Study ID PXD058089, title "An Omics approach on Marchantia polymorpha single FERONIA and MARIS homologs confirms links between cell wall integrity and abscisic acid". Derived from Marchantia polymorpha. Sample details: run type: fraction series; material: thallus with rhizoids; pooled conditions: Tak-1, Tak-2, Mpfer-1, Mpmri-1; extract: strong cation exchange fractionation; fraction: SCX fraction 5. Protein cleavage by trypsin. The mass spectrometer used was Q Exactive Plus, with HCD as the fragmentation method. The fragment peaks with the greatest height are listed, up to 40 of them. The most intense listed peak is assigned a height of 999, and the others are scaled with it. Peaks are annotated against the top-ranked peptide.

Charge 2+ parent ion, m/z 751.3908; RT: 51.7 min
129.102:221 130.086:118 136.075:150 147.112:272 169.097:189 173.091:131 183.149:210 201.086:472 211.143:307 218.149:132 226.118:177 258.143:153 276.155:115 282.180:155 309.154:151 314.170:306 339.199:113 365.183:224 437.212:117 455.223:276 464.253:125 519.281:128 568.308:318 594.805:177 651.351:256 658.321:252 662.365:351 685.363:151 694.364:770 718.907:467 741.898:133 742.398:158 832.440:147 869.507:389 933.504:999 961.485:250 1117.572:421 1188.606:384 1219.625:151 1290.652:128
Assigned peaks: y1+ at 147.112, y2+ at 276.155, y4+ at 519.281, y7+ at 832.440, y8+ at 961.485, y10+ at 1117.572, y11+ at 1188.606, y11++ at 594.805, y12++ at 651.351, b2+ at 201.086, b3+ at 314.170, y1-H2O+ at 129.102, y1-NH3+ at 130.086, y2-H2O+ at 258.143, a2+ at 173.091
Candidate: AEIAGVQ(deam)LAEKDEK (confidence 99%)
Monoisotopic mass: 1500.7672 Da
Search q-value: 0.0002
Protein: Ricin B lectin domain-containing protein (AXG93_4079s1000, A0A176VUP4)